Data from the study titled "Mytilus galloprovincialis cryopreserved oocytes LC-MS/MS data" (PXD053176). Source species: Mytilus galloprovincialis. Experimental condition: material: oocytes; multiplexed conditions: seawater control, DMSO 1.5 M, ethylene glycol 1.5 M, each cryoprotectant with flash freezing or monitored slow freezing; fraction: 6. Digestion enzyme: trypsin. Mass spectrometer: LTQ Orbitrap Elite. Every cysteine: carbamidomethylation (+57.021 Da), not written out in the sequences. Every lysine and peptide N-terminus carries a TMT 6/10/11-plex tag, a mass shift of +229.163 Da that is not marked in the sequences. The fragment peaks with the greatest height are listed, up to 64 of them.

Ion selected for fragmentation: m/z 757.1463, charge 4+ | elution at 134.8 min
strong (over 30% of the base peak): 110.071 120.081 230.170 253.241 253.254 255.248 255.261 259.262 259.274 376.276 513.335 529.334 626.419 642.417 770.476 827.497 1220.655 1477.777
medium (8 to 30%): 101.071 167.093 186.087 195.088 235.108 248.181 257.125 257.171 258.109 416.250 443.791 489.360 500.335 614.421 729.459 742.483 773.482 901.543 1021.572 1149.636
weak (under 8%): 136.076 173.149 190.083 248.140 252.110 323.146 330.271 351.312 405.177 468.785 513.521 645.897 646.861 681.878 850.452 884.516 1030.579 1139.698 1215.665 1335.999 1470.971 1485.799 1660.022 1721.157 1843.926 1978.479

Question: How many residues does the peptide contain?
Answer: The peptide is 23 residues long.

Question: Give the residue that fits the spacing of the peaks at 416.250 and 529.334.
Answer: The interval measures 113.084 and matches leucine or isoleucine (L/I), residue mass 113.084.

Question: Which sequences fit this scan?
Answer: WLLQGHGQAAADFADGQEQFIHK
Posterior probability: 0.99

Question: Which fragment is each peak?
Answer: 101.07 is imm. Q, 110.07 is imm. H, 120.08 is imm. F, 167.09 is internal-GH-CO, 186.09 is internal-QG, 195.09 is internal-GH, 230.17 is tag ion, 252.11 is internal-GHG, 257.13 is internal-GQA, 257.17 is y2++, 258.11 is internal-QE, 323.15 is internal-QGH, 376.28 is y1+, 405.18 is internal-EQF, 416.25 is b1+, 513.34 is y2+, 529.33 is b2+, 614.42 is a3+, 626.42 is y3+, 642.42 is b3+, 681.88 is b11++, 742.48 is a4+, 770.48 is b4+, 773.48 is y4+, 827.50 is b5+, 884.52 is y5-NH3+, 901.54 is y5+, 1021.57 is b7+, 1030.58 is y6+, 1149.64 is b8+, 1215.67 is y8+, 1477.78 is b12+

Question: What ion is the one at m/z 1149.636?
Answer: Identity of m/z 1149.636: b8+ - the first 8 residues (WLLQGHGQ), charge 1+.

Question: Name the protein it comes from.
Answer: Delta-1-pyrroline-5-carboxylate synthase (MGAL_10B091555, A0A8B6DT57), residues 764 to 786.

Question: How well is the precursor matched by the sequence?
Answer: The m/z calculates to 757.1476, so the error is -1.7 ppm.

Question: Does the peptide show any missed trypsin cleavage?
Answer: The peptide contains none.